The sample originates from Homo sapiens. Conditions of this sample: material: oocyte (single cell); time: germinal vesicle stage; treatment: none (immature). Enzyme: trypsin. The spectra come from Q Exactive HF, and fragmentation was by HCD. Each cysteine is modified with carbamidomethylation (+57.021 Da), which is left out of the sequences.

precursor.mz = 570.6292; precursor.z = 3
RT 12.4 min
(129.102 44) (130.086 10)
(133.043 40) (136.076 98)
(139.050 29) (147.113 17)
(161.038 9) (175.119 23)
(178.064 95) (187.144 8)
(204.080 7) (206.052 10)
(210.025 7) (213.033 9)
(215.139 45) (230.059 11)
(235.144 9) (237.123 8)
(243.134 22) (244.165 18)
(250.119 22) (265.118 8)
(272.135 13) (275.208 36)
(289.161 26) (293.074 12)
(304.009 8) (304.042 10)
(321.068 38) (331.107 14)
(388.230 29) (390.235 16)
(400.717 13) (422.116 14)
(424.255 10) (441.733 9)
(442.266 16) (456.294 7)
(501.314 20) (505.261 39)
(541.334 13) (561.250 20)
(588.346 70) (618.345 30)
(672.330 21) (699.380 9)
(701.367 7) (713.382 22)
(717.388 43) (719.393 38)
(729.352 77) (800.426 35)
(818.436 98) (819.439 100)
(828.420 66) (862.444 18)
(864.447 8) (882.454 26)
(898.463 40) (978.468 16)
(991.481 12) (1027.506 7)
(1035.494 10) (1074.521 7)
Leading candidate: LRTEGDGVYTLN(deam)DKK
Match confidence: 99%
Molecular formula: C73H120N20O27
Peak identities: 129.102 (y1-H2O+); 130.086 (y1-NH3+); 136.076 (immonium Y); 147.113 (y1+); 275.208 (y2+); 390.235 (y3+); 441.733 (y7++); 505.261 (y4+); 618.345 (y5+); 672.330 (b6+); 719.393 (y6+); 729.352 (b7+); 800.426 (a8+); 828.420 (b8+); 864.447 (y7-H2O+); 882.454 (y7+); 991.481 (b9+); 1074.521 (b10-H2O+)